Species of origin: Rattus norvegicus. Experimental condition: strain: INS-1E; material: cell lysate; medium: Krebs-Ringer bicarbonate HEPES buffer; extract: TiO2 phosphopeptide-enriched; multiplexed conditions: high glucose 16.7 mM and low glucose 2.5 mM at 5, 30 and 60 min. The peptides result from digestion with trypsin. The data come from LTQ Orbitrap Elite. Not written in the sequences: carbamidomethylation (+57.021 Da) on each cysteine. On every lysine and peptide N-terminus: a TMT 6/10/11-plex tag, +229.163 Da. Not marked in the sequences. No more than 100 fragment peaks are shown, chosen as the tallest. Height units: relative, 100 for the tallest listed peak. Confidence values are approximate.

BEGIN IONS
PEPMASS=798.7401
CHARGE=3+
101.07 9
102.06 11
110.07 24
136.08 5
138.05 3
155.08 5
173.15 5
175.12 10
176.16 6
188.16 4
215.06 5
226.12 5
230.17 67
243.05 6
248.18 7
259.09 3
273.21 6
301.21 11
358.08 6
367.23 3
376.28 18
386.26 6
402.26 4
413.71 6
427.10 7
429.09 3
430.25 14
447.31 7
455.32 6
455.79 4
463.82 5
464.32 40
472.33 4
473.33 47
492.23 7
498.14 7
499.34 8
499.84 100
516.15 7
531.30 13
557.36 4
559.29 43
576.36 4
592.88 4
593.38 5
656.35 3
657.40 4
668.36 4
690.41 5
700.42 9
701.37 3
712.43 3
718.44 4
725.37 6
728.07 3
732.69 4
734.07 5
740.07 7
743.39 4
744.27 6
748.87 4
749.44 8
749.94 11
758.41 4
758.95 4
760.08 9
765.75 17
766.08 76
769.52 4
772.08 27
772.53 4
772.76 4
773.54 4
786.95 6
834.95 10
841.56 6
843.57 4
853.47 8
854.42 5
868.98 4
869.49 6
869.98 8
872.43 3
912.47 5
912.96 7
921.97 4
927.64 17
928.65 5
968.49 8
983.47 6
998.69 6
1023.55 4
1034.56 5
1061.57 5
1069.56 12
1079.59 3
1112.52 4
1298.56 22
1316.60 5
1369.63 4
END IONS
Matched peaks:
  376.28 y_1
  473.33 y_2
  927.64 y_4
  464.32 y_4++
  499.84 y_5++
  557.36 y_6++
  592.88 y_7++
  301.21 b_1
  430.25 b_2
  559.29 b_3
  656.35 b_4
  455.32 y_2-H2O
  725.37 b_5-H3PO4
  1298.56 b_10-H3PO4
  273.21 a_1
  402.26 a_2
  531.30 a_3
  766.08 parent-H3PO4+++
  259.09 EE internal
  102.06 imm E
  230.17 cleaved tag
  593.38 y_7++ 13C
What it could be:
1. AEEPS[+79.9663]EEEADAPKPK | very high
Formula: C92[13C]12H168N20[15N]3O38P
Monoisotopic mass: 2393.1972 Da
Precursor mass error: +0.5 ppm
Bonds covered: 10 of 14
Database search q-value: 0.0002
Measured neutral mass: 2393.198 Da